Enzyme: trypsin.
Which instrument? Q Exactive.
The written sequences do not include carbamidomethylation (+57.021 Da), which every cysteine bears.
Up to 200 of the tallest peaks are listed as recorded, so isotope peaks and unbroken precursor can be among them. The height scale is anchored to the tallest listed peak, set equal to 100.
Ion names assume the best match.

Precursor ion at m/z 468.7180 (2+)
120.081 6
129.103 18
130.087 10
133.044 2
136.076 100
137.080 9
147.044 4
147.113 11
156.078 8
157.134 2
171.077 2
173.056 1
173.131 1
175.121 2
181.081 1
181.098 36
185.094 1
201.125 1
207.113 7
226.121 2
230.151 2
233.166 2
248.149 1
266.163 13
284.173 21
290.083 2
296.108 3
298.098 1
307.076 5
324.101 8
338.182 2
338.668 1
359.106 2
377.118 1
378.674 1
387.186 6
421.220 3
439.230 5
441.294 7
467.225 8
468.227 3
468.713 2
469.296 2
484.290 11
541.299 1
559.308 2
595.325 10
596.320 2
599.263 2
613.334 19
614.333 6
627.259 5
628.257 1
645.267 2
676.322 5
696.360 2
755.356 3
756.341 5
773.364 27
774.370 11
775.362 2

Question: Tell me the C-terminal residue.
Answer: Lysine, symbol K.

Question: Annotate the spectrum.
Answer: y1-H2O+ = 129.103 | y1-NH3+ = 130.087 | immonium C(cam) = 133.044 | immonium Y = 136.076 | immonium Y isotope = 137.080 | y1+ = 147.113 | SL-CO internal = 173.131 | SL internal = 201.125 | y2-H2O+ = 266.163 | y2+ = 284.173 | CE internal = 290.083 | a2+ = 296.108 | b2+ = 324.101 | SLH internal = 338.182 | y6-NH3++ = 378.674 | y6++ = 387.186 | ESLH internal = 467.225 | ESLH internal isotope = 468.227 | y4+ = 484.290 | y5-H2O+ = 595.325 | y5+ = 613.334 | y5+ isotope = 614.333 | y6-H2O+ = 755.356 | y6-NH3+ = 756.341 | y6+ = 773.364 | y6+ isotope = 774.370

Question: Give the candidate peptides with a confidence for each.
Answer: YCESLHK, 0.99

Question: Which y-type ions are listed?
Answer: y1, y2, y4, y5 and y6.

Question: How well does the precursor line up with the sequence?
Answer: Calculated m/z: 468.7158; error: +4.6 ppm.

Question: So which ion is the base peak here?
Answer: That peak, m/z 136.076, is immonium Y: the immonium ion of tyrosine.